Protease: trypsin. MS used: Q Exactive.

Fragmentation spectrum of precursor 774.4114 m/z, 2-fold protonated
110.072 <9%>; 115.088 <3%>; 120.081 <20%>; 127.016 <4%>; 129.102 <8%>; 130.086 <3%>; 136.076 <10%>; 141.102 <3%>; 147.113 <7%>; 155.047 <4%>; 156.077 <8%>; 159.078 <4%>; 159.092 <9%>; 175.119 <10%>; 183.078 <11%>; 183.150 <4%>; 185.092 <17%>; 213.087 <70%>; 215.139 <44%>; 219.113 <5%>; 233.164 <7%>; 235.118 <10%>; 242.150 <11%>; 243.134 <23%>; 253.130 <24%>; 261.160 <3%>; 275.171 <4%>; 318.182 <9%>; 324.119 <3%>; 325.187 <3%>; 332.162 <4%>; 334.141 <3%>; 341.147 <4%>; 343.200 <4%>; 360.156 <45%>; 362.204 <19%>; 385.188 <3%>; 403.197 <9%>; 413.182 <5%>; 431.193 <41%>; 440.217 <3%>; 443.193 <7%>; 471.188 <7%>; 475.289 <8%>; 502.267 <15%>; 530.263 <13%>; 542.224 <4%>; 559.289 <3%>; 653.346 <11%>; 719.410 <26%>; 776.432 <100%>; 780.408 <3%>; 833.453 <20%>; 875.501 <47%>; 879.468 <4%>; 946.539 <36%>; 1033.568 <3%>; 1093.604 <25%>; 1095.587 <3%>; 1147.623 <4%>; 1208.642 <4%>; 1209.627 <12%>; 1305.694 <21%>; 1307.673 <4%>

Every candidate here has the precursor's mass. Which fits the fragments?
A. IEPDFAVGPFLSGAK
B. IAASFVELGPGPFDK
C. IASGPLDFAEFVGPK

A fits best. b and y ion matches: 13 for A, 2 for B and 1 for C.

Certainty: 0.99
Peak assignments: immonium F (120.08), y1-H2O (129.10), y1-NH3 (130.09), y1 (147.11), internal PD-CO (185.09), internal PD (213.09), a2 (215.14), internal FA (219.11), internal FL-CO (233.16), b2 (243.13), internal FL (261.16), y3 (275.17), internal FAV (318.18), internal AVGP (325.19), internal DFA (334.14), internal PDF (360.16), y4 (362.20), internal PDFA (431.19), y5 (475.29), internal PFLSG (502.27), internal PDFAV (530.26), y13^2+ (653.35), y7 (719.41), y8 (776.43), y9 (875.50), y10 (946.54), y11 (1093.60), y12 (1208.64), y13 (1305.69)